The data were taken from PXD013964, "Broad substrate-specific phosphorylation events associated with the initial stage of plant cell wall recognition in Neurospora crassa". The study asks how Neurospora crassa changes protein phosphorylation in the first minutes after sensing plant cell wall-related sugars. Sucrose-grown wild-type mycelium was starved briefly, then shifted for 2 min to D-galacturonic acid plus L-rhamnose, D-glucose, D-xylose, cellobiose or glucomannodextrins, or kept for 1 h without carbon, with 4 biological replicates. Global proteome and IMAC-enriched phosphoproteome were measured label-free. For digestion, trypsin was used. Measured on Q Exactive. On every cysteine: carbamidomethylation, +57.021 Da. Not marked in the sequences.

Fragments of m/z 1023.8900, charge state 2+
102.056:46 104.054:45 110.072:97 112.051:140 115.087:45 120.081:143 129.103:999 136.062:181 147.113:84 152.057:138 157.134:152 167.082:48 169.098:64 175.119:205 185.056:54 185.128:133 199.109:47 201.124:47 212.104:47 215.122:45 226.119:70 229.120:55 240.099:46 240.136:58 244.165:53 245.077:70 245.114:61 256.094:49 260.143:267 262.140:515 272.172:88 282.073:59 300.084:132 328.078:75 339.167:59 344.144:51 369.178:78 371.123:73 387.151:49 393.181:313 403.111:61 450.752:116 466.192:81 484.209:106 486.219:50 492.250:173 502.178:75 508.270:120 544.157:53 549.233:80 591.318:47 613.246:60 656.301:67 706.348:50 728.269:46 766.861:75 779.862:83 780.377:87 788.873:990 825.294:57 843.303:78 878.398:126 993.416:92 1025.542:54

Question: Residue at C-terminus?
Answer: D, that is, aspartate.

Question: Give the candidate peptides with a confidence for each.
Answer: LAS(+79.97)DDEDDLDGDDVVMKD
Assignment confidence: secure

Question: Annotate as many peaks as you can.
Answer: {"262.140": "y2 +KD", "393.181": "y3 +M", "492.250": "y4 +V", "591.318": "y5 +V", "706.348": "y6 +D", "878.398": "y8 +GD", "993.416": "y9 +D", "185.128": "b2 +LA", "245.114": "y2-NH3", "369.178": "b4-H3PO4", "484.209": "b5-H3PO4", "613.246": "b6-H3PO4", "728.269": "b7-H3PO4", "843.303": "b8-H3PO4", "157.134": "a2", "344.144": "int. DDL", "387.151": "int. GDDV", "403.111": "int. DGDD", "102.056": "imm. E", "104.054": "imm. M"}

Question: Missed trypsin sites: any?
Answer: 1, on the C-terminal side of K17.

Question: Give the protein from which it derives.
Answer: DNA topoisomerase 2 (NCU06338, V5IMJ3), residues 1917 to 1934.

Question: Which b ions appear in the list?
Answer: b2.

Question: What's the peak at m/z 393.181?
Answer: You are looking at y3 at m/z 393.181, which corresponds to the last 3 residues (MKD), charge 1+.